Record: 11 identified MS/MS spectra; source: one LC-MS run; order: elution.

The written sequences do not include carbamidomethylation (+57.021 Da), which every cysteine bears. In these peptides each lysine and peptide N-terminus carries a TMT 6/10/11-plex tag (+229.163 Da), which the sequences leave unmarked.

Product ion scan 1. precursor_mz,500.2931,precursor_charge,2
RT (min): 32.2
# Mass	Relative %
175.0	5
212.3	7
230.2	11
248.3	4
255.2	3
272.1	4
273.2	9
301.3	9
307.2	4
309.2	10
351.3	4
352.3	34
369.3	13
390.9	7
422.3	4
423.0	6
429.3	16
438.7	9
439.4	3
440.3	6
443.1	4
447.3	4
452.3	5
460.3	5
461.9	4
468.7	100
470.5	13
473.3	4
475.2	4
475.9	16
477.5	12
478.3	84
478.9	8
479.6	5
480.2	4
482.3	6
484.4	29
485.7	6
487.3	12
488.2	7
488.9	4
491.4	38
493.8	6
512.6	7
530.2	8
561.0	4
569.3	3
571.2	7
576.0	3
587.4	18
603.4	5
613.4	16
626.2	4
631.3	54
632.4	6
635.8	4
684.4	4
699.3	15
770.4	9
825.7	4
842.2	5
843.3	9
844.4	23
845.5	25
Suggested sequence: AQTTPPR (99%)
Mods: only the fixed ones
Theoretical neutral mass: 998.5712 Da
Matched intensity: 33%
Protein: Eukaryotic translation initiation factor 3 subunit D (PAPYR_12532, A0ABQ8U1R2)
Taxon: Paratrimastix pyriformis
What each peak is:
- b4, 631.3
- prec-H2O^2, 491.4
- y3-NH3, 352.3
- b4-H2O, 613.4
- b2, 429.3
- y6, 699.3
- y4, 470.5
- y3, 369.3
- b1, 301.3
- a1, 273.2
- b3, 530.2
- b4 M+1, 632.4
- y1, 175.0
- y4-H2O, 452.3
- y3-H2O, 351.3
- b6, 825.7
- y2, 272.1
- y2-NH3, 255.2

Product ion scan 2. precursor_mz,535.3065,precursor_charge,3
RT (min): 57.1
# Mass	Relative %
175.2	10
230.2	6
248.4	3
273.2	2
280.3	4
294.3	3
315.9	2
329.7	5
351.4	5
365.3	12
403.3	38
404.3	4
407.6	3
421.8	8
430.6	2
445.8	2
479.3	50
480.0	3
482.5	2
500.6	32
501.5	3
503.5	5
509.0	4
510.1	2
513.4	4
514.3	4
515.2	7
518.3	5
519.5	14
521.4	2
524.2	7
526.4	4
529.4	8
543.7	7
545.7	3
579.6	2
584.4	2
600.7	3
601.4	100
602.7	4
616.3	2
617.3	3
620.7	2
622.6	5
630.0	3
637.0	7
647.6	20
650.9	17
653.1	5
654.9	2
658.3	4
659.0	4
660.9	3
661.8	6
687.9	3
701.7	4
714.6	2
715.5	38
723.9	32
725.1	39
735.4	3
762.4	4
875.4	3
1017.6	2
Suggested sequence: KAAIDEDVER (99%)
Mods: only the fixed ones
Theoretical neutral mass: 1602.8983 Da
Matched intensity: 53%
Protein: Prefoldin subunit 4 (PAPYR_5863, A0ABQ8UJ83)
Taxon: Paratrimastix pyriformis
What each peak is:
- b7^2, 601.4
- b5^2, 479.3
- b9^2, 715.5
- y3, 403.3
- y5, 647.6
- b8^2, 650.9
- b3^2, 365.3
- y1, 175.2
- prec-H2O^3, 529.4
- b4^2, 421.8
- y4, 518.3
- y6, 762.4
- y3 M+1, 404.3
- y7, 875.4
- y9, 1017.6

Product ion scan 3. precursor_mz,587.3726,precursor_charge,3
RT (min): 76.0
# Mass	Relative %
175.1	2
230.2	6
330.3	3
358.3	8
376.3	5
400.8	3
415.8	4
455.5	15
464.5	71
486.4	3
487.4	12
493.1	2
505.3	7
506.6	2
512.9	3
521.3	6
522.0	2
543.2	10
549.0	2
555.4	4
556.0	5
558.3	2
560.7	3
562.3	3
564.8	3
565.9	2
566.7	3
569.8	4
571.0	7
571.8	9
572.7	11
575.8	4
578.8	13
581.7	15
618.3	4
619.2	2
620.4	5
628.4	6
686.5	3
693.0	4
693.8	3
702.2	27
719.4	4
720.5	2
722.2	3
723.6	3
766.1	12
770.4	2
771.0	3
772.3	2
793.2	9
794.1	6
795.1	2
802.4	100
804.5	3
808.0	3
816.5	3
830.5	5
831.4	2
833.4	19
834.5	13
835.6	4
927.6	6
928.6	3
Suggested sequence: QFLTNPPKK (99%)
Mods: only the fixed ones
Theoretical neutral mass: 1759.0965 Da
Matched intensity: 38%
Protein: Cilia-and flagella-associated protein 96 (PAPYR_1457, A0ABQ8URP6)
Taxon: Paratrimastix pyriformis
What each peak is:
- y4^2, 464.5
- y8^2, 702.2
- b5, 833.4
- prec-H2O^3, 581.7
- b2-H2O, 487.4
- y6^2, 571.8
- b2, 505.3
- y5^2, 521.3
- y7^2, 628.4
- y4, 927.6
- y1, 376.3
- b4, 719.4
- b3, 618.3
- y4 M+1, 928.6
- a1, 330.3
- b4 M+1, 720.5

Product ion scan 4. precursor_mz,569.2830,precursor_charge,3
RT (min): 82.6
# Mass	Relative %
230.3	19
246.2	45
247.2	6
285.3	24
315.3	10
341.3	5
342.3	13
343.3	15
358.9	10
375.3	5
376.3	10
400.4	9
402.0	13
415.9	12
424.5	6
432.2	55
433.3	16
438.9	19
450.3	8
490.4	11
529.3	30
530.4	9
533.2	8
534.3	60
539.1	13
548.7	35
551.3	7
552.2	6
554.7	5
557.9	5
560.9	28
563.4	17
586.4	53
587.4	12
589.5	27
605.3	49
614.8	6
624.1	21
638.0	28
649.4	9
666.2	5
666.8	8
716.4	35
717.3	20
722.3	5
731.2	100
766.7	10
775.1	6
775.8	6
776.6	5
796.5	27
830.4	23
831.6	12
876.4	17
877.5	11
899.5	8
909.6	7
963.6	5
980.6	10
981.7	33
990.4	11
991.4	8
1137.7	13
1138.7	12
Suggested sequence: GIEGPFCFHGEAR (99%)
Mods: only the fixed ones
Theoretical neutral mass: 1704.8245 Da
Matched intensity: 62%
Protein: Mannosyl-oligosaccharide glucosidase (PAPYR_18, A0ABQ8UWK2)
Taxon: Paratrimastix pyriformis
What each peak is:
- b11^2, 731.2
- y4, 432.2
- b4, 586.4
- y2, 246.2
- y6, 716.4
- b3, 529.3
- y9^2, 560.9
- b9^2, 638.0
- y10^2, 589.5
- y5^2, 285.3
- b6, 830.4
- y6 M+1, 717.3
- y7^2, 438.9
- prec-H2O^3, 563.4
- y7, 876.4
- y4 M+1, 433.3
- b5^2 or y8^3, 342.3
- b8, 1137.7
- b4 M+1, 587.4
- b6^2, 415.9
- b6 M+1, 831.6
- b8 M+1, 1138.7
- b7, 990.4
- y7 M+1, 877.5
- y6^2, 358.9
- b12^2, 766.7
- b3 M+1, 530.4
- b2, 400.4
- b10^2, 666.8
- b7 M+1, 991.4
- y5-H2O, 551.3
- y3, 375.3

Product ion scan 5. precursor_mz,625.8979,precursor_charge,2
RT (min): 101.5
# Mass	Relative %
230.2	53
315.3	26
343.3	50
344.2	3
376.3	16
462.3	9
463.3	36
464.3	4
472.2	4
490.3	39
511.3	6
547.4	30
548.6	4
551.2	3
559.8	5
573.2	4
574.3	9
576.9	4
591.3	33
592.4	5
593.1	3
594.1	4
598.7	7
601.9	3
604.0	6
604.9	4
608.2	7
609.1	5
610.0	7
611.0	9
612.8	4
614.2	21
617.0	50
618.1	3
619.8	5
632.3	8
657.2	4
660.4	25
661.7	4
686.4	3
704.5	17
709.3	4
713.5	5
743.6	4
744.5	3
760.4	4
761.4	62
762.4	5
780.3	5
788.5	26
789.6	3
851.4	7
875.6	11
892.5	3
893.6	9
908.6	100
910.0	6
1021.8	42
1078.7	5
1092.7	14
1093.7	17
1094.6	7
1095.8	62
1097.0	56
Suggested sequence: LFGLQSK (99%)
Mods: only the fixed ones
Theoretical neutral mass: 1249.7800 Da
Matched intensity: 56%
Protein: G-patch domain-containing protein (PAPYR_344, A0ABQ8UZT8)
Taxon: Paratrimastix pyriformis
What each peak is:
- y6, 908.6
- y5, 761.4
- b1, 343.3
- prec-H2O^2, 617.0
- b2, 490.3
- y2, 463.3
- y3, 591.3
- b3, 547.4
- b5, 788.5
- a1, 315.3
- b4, 660.4
- y4, 704.5
- y1, 376.3
- b6, 875.6
- a2, 462.3
- y3-NH3, 574.3
- y3 M+1, 592.4
- y5 M+1, 762.4
- y2 M+1, 464.3
- b5 M+1, 789.6
- y4-H2O, 686.4

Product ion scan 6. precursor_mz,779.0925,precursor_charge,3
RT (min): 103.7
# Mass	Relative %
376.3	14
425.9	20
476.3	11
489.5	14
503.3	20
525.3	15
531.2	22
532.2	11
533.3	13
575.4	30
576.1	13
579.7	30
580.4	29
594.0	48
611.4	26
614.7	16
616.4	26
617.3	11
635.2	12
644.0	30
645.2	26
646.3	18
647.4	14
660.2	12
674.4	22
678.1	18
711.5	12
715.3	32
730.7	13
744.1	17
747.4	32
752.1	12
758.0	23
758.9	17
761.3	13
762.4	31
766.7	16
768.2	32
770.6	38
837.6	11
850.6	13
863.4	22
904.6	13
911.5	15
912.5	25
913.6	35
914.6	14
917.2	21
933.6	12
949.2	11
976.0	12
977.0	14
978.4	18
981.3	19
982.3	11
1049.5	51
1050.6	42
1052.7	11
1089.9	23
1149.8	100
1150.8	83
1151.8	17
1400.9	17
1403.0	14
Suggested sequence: SADLYAQAHPAGSPELLPLR (99%)
Mods: only the fixed ones
Theoretical neutral mass: 2334.2535 Da
Matched intensity: 42%
Protein: Nucleolar protein 9 (PAPYR_1844, A0ABQ8URE1)
Taxon: Paratrimastix pyriformis
What each peak is:
- y11, 1149.8
- y11 M+1, 1150.8
- b8, 1049.5
- b9^2, 594.0
- b8 M+1, 1050.6
- y12^2, 644.0
- y11^2, 575.4
- y5, 611.4
- b4, 616.4
- b15^2, 863.4
- y17^2, 917.2
- b3, 503.3
- b7, 978.4
- b11^2, 678.1
- b6, 850.6
- b5-H2O, 761.3
- b17^2, 976.0
- y7, 837.6
- b4 M+1, 617.3
- y10, 1052.7

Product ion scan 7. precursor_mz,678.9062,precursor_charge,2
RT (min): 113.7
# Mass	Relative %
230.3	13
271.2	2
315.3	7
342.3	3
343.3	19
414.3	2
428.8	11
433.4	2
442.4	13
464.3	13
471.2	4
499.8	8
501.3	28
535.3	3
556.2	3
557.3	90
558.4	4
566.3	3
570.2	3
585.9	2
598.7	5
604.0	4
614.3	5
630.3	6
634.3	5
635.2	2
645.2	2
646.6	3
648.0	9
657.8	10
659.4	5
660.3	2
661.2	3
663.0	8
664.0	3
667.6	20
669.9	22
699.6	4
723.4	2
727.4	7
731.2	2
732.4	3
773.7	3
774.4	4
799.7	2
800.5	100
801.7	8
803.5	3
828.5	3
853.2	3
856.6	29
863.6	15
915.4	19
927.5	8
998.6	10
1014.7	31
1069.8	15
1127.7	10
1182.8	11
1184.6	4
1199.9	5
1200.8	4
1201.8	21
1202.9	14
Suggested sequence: LVDGLEAAALR (99%)
Mods: only the fixed ones
Theoretical neutral mass: 1355.7976 Da
Matched intensity: 62%
Protein: Transformation/transcription domain-associated protein (PAPYR_1892, A0ABQ8URJ0)
Taxon: Paratrimastix pyriformis
What each peak is:
- y8, 800.5
- b3, 557.3
- y10, 1014.7
- b6, 856.6
- y5, 501.3
- prec-H2O^2, 669.9
- y9, 915.4
- b1, 343.3
- b9, 1069.8
- b2, 442.4
- b10, 1182.8
- b8, 998.6
- b7, 927.5
- b5, 727.4
- a1, 315.3
- b4, 614.3
- b3 M+1, 558.4
- a5, 699.6
- y3-NH3, 342.3
- a2, 414.3
- y2-NH3, 271.2

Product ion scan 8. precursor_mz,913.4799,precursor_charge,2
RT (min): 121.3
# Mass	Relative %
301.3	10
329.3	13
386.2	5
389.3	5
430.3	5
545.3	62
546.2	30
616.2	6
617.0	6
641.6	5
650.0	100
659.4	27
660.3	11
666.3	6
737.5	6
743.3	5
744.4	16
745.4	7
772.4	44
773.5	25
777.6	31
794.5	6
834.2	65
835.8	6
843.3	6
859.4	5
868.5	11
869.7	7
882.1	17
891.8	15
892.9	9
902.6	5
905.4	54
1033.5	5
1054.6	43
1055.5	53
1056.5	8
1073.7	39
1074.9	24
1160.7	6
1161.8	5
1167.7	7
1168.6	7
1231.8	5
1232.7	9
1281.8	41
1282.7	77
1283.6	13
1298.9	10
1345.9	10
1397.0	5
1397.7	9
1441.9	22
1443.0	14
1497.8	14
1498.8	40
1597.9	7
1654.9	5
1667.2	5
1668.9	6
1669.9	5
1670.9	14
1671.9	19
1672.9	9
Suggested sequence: VTDNLPYQALCFR (99%)
Mods: only the fixed ones
Theoretical neutral mass: 1824.9395 Da
Matched intensity: 36%
Protein: Ankyrin repeat protein (PAPYR_10338, A0ABQ8U654)
Taxon: Paratrimastix pyriformis
What each peak is:
- b3, 545.3
- prec-NH3^2, 905.4
- b5, 772.4
- y8, 1054.6
- y10, 1281.8
- b3 M+1, 546.2
- b4, 659.4
- b5 M+1, 773.5
- y12, 1497.8
- b1, 329.3
- b4 M+1, 660.3
- a1, 301.3
- y9, 1167.7
- y6, 794.5
- y5, 666.3
- b8, 1160.7
- b2, 430.3
- y10^2, 641.6
- b9, 1231.8
- b8 M+1, 1161.8

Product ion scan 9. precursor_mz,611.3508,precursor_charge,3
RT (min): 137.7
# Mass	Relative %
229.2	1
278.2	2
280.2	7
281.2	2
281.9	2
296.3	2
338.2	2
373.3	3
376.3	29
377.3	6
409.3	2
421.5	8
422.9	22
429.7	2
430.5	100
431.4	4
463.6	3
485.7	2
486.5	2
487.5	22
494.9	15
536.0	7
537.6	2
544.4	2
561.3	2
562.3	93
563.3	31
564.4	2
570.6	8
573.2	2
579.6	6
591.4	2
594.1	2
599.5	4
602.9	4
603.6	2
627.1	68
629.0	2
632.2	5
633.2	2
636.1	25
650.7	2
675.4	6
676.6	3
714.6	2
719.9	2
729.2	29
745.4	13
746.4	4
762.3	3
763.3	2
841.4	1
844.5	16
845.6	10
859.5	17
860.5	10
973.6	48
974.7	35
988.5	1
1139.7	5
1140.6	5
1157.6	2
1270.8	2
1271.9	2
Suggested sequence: SWELVEPSIWK (99%)
Mods: only the fixed ones
Theoretical neutral mass: 1831.0286 Da
Matched intensity: 86%
Protein: 6-deoxyerythronolide-B synthase EryA1 (PAPYR_2110, A0ABQ8UUU9)
Taxon: Paratrimastix pyriformis
What each peak is:
- y5^2, 430.5
- y2, 562.3
- b9-H2O^2, 627.1
- b6, 973.6
- b6 M+1, 974.7
- y2 M+1, 563.3
- b10^2, 729.2
- y1, 376.3
- b9^2, 636.1
- b5^2, 422.9
- b6^2, 487.5
- y5, 859.5
- b5, 844.5
- y6^2, 494.9
- b4, 745.4
- b5 M+1, 845.6
- y5 M+1, 860.5
- b8-H2O^2, 570.6
- y3, 675.4
- y1 M+1, 377.3
- b3, 632.2
- b4 M+1, 746.4
- y3 M+1, 676.6
- y4, 762.3
- y2^2, 281.9
- y3^2, 338.2
- b8, 1157.6
- b3 M+1, 633.2

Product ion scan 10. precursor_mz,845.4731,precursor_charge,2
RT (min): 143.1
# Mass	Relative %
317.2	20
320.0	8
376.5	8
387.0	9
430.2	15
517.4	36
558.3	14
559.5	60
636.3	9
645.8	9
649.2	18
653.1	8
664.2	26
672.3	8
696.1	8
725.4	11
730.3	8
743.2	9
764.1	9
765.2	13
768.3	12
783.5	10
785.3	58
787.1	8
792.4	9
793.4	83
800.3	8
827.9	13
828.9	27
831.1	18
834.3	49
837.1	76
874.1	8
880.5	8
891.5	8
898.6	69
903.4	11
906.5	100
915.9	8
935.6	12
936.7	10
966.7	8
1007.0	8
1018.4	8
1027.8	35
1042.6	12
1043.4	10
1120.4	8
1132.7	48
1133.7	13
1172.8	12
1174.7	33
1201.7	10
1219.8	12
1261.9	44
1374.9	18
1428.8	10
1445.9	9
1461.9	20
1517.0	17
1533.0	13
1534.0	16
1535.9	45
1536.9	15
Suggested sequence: DTLLAFLEPTANR (90%)
Mods: only the fixed ones
Theoretical neutral mass: 1688.9300 Da
Matched intensity: 16%
Protein: Tenascin (PAPYR_951, A0ABQ8UT77)
Taxon: Paratrimastix pyriformis
What each peak is:
- b3, 559.5
- b8, 1132.7
- a1, 317.2
- y5, 558.3
- b8 M+1, 1133.7
- b5-H2O, 725.4
- y7-NH3, 783.5
- a9, 1201.7
- y9, 1018.4
- b4, 672.3
- y7, 800.3

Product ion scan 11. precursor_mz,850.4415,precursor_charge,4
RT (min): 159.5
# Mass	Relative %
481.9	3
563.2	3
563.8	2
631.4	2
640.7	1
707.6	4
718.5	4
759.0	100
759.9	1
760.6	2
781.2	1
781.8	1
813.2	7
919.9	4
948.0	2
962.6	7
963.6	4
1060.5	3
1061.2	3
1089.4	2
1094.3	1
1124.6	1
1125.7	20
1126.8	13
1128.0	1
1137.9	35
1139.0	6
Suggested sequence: VLFEMLYPGPQGPGPALAPWSGDRDELTR (90%)
Mods: only the fixed ones
Theoretical neutral mass: 3397.7332 Da
Matched intensity: 86%
Protein: UBR-type domain-containing protein (PAPYR_8638, A0ABQ8UDN7)
Taxon: Paratrimastix pyriformis
What each peak is:
- y22^3, 759.0
- y22^2, 1137.9
- b7, 1125.7
- b7 M+1, 1126.8
- y23^3, 813.2
- b6, 962.6
- b6 M+1, 963.6
- b4, 718.5
- y20^3, 707.6
- y17^2, 919.9
- y20^2, 1060.5

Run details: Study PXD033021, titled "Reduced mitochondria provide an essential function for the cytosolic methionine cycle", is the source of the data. The sample analysed here came from Paratrimastix pyriformis. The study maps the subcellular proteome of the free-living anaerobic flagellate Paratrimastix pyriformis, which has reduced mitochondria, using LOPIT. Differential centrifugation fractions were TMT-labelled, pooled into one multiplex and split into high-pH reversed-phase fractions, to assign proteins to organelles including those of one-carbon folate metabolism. Sample details: material: cells; tmt channels: differential centrifugation subcellular fractions (LOPIT). Protease used: trypsin. Measured on Orbitrap Fusion (CID). Fragment m/z values are accurate only to about 0.5.